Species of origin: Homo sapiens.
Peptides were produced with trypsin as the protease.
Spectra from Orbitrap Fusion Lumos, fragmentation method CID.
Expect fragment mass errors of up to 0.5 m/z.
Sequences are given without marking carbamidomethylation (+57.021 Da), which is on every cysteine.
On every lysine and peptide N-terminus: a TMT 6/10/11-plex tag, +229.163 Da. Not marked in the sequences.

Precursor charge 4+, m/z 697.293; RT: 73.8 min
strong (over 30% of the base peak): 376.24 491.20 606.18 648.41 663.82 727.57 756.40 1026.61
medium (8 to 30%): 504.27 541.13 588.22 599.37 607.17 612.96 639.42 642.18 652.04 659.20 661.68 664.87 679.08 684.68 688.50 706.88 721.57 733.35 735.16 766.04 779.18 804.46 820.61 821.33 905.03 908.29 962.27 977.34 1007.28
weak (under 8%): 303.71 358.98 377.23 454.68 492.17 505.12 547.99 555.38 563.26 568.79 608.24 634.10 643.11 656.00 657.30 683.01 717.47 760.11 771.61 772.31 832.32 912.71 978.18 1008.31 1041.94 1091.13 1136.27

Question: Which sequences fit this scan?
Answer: FGESEEVEM[+15.9949]EVES[+79.9663]DEEDDK (99%)

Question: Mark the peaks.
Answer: y3^2 = 303.71; y1 = 376.24; y2 = 491.20; y2 13C = 492.17; b7^2 = 504.27; b3 = 563.26; y3-H2O = 588.22; y3 = 606.18; y3 13C = 607.17; b9^2 = 642.18; b10^2 = 706.88; y4 = 735.16; b11^2 = 756.40; b5 = 779.18; b12^2 = 820.61; b6 = 908.29; b14-H3PO4^2 = 912.71; y6-NH3 or b14^2 = 962.27; b15-H3PO4^2 = 977.34; b7 = 1007.28; b7 13C = 1008.31; b15^2 = 1026.61; b16-H3PO4^2 = 1041.94

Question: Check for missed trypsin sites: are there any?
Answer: Missed cleavages: none.

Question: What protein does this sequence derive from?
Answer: Splicing factor 3A subunit 1 (SF3A1, Q15459), residues 317 to 335.